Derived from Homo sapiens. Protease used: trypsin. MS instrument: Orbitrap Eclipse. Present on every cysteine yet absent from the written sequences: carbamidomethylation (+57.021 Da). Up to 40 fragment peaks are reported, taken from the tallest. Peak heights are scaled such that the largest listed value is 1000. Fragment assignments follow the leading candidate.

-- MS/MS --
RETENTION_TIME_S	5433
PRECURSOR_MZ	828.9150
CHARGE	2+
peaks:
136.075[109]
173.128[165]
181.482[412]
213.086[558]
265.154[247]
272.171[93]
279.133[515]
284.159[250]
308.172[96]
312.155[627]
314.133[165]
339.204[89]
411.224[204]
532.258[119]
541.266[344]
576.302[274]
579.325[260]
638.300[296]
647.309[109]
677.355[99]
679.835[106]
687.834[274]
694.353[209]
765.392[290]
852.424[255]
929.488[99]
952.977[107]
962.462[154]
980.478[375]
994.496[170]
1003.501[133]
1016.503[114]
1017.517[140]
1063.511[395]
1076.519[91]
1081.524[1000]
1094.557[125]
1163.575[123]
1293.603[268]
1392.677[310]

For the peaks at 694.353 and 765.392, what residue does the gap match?
The step is 71.039; alanine (A) has residue mass 71.037 and matches it.

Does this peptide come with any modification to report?
No, none.

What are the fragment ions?
265.154 is y2, 576.302 is y5, 677.355 is y6, 308.172 is b3, 579.325 is b6, 694.353 is b7, 765.392 is b8, 852.424 is b9, 980.478 is b10, 1081.524 is b11, 541.266 is b11++, 1293.603 is b13, 647.309 is b13++, 1392.677 is b14, 962.462 is b10-H2O, 1063.511 is b11-H2O, 532.258 is b11-H2O++, 638.300 is b13-H2O++, 687.834 is b14-H2O++, 213.086 is internal-PD, 312.155 is internal-PDV, 314.133 is internal-TPD, 411.224 is internal-PDVV

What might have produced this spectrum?
GIHSAIDASQTPDVVF
How sure: 0.99
Other contenders: n/a

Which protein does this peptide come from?
Adenylate kinase 2, mitochondrial (AK2, P54819), residues 205 to 220.

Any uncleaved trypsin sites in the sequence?
None were missed.

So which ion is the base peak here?
m/z: 1081.524 | Ion: b11 | Description: the first 11 residues (GIHSAIDASQT), charge 1+

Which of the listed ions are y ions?
y2, y5 and y6.